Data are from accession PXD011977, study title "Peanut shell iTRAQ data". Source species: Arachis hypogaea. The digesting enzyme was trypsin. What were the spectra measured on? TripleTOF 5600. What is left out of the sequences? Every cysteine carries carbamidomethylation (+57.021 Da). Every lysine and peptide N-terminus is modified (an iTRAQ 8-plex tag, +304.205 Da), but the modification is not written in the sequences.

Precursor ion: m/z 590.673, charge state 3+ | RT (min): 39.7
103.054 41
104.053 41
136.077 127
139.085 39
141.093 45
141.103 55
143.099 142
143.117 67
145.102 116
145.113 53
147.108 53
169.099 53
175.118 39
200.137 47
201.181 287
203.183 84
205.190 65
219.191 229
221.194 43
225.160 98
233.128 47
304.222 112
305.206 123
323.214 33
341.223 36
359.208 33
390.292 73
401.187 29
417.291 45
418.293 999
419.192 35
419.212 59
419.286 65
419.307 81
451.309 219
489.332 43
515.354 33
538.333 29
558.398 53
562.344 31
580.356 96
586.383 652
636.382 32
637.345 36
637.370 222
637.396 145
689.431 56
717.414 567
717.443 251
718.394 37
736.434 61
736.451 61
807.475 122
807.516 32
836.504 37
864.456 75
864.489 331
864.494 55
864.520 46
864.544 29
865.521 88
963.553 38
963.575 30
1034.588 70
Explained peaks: 104.053 -> Imm-M; 141.103 -> internal PA-CO; 169.099 -> internal PA; 305.206 -> whole tag; 390.292 -> a1; 418.293 -> b1; 451.309 -> y1; 515.354 -> b2; 558.398 -> a3; 562.344 -> y2-H2O; 580.356 -> y2; 586.383 -> b3; 637.370 -> y3; 689.431 -> a4; 717.414 -> b4; 736.451 -> y4; 807.475 -> y5; 836.504 -> a5; 864.494 -> b5; 963.553 -> b6; 1034.588 -> b7
Sequence: LPAMFVAVGEK
Reliability: confident, 99%
Modifications: only the fixed ones; Molecular formula: C68[13C]14H136N18[15N]2O20S; Calculated mass: 1769.0371 Da; Matched intensity: 52%; Bond coverage: 10 of 10; From protein: Alpha/beta hydrolase fold-3 domain-containing protein (Ahy_B06g085136, A0A444YTM1); Taxon: Arachis hypogaea; Residues whose order the peaks leave open: none